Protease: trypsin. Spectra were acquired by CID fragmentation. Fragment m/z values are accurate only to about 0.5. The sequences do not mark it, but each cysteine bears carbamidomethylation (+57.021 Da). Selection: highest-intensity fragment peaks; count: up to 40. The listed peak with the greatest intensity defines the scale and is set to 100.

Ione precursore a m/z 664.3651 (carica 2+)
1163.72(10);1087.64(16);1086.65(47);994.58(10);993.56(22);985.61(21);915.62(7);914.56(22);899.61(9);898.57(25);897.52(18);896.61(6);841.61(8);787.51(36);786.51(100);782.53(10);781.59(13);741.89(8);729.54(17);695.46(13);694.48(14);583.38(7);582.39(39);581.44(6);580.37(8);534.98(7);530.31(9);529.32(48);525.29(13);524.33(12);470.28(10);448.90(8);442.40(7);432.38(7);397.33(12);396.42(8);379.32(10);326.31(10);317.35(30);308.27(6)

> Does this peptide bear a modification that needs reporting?
No modifications to list.

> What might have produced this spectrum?
QLTAQGLSPDGLK, probability 0.99

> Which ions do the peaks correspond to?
{"y3": 317.35, "b3-NH3": 326.31, "b4-H2O": 396.42, "b4-NH3": 397.33, "y4": 432.38, "b5-H2O": 524.33, "b5-NH3": 525.29, "y5": 529.32, "y5 iso1": 530.31, "b6-NH3": 582.39, "b6-NH3 iso1": 583.38, "b7-H2O": 694.48, "y7": 729.54, "y8": 786.51, "y8 iso1": 787.51, "y9-NH3": 897.52, "y9": 914.56, "y9 iso1": 915.62, "y10": 985.61, "b10-H2O": 993.56, "y11": 1086.65, "y11 iso1": 1087.64, "b12-H2O": 1163.72}